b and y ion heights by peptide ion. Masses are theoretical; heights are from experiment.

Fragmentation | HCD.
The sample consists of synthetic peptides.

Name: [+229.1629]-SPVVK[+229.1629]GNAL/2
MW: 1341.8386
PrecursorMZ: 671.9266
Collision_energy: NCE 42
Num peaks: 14
132.102 2 y1
203.139 2 y2
317.202 100 b1
414.255 4 b2
485.328 37 b5²⁺
513.323 41 b3
513.839 8 b6²⁺
570.861 26 b7²⁺
606.379 7 b8²⁺
612.392 28 b4
731.461 28 y5
830.530 17 y6
929.598 4 y7
1026.671 29 b6

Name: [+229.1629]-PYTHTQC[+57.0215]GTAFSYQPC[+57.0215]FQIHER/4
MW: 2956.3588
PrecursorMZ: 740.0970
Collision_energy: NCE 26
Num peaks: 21
175.119 7 y1
304.162 4 y2
415.224 12 b5²⁺
441.220 13 y3
479.253 9 b6²⁺
543.761 81 y8²⁺
554.305 8 y4
559.269 9 b7²⁺
638.303 21 b9²⁺
673.822 52 b10²⁺
682.363 11 y5
728.393 8 b4
747.356 58 b11²⁺
790.872 63 b12²⁺
829.432 21 y6
872.404 8 b13²⁺
928.423 7 b21³⁺
936.433 30 b14²⁺
989.462 9 y7
1086.515 100 y8
1214.573 7 y9

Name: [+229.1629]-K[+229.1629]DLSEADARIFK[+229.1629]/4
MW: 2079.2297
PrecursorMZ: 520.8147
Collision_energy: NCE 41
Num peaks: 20
294.218 2 b1²⁺
351.731 43 b2²⁺
376.276 19 y1
396.768 2 y4²⁺
408.273 6 b3²⁺
432.287 100 y5²⁺
451.789 7 b4²⁺
482.277 3 b9³⁺
489.800 1 y6²⁺
516.310 18 b5²⁺
523.344 30 y2
525.319 3 y7²⁺
551.829 8 b6²⁺
609.343 52 b7²⁺
633.356 2 y9²⁺
636.428 15 y3
644.861 4 b8²⁺
689.898 5 y10²⁺
702.455 2 b2
747.412 2 y11²⁺

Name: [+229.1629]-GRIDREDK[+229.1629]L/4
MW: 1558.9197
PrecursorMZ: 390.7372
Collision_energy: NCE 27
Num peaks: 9
132.102 12 y1
222.150 12 b2²⁺
336.206 12 b4²⁺
357.863 100 b7³⁺
373.219 12 y7³⁺
445.269 12 y5²⁺
489.360 38 y2
502.782 12 y6²⁺
559.324 6 y7²⁺

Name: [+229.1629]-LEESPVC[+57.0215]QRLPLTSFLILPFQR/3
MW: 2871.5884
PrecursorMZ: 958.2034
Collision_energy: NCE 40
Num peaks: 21
175.119 100 y1
343.254 65 b1
472.297 48 b2
547.299 58 y4
601.339 50 b3
660.383 52 y5
664.845 22 b9²⁺
688.371 68 b4
721.387 23 b10²⁺
773.467 30 y6
876.979 13 b13²⁺
884.493 57 b6
920.495 45 b14²⁺
994.030 53 b15²⁺
1050.572 60 b16²⁺
1107.114 20 b17²⁺
1120.651 25 y9
1136.635 27 y19²⁺
1221.699 30 y10
1349.746 18 b21²⁺
1431.836 52 y12

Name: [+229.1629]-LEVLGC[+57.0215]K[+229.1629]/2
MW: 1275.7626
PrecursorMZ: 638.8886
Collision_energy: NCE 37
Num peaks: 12
343.254 46 b1
376.276 27 y1
472.297 100 b2
536.306 18 y2
571.365 55 b3
593.328 75 y3
684.449 35 b4
706.412 47 y4
741.471 14 b5
805.480 28 y5
901.501 7 b6
934.523 28 y6